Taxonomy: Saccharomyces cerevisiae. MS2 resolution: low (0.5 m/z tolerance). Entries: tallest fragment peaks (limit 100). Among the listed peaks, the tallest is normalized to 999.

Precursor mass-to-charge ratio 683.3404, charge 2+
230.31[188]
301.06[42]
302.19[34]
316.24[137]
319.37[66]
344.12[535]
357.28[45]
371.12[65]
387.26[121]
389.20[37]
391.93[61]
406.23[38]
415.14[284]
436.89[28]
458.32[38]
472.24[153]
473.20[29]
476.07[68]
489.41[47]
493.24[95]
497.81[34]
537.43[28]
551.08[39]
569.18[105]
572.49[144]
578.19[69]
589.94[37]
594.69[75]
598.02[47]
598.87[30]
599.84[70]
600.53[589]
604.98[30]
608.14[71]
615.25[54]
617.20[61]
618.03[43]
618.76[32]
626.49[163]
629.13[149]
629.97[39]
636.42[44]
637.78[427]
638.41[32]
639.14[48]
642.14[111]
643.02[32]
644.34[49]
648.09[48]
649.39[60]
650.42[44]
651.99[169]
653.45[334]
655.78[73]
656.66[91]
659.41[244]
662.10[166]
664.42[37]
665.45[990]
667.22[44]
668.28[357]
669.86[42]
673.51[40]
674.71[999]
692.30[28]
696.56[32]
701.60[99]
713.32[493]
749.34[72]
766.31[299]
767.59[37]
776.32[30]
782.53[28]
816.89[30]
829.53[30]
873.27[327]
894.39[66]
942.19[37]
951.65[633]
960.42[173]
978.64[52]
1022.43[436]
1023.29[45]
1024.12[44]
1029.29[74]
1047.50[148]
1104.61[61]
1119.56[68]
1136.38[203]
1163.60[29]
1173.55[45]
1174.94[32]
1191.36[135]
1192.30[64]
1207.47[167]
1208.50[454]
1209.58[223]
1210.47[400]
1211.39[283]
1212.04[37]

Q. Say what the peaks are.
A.
  406.23 y4+
  493.24 y5+
  653.45 y6+
  766.31 y7+
  894.39 y8+
  951.65 y9+
  1022.43 y10+
  344.12 b1+
  415.14 b2+
  472.24 b3+
  600.53 b4+
  713.32 b5+
  873.27 b6+
  960.42 b7+
  1047.50 b8+
  1104.61 b9+
  1191.36 b10+
  389.20 y4-NH3+
  749.34 y7-NH3+
  1173.55 b10-H2O+
  316.24 a1+
  387.26 a2+
  572.49 a4+
  674.71 parent-H2O++
  473.20 b3+ isotope
  1023.29 y10+ isotope
  1192.30 b10+ isotope

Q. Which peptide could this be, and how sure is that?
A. [TMT6plex]-NAGQIC[Carbamidomethyl]SSGSR (confident, 99%)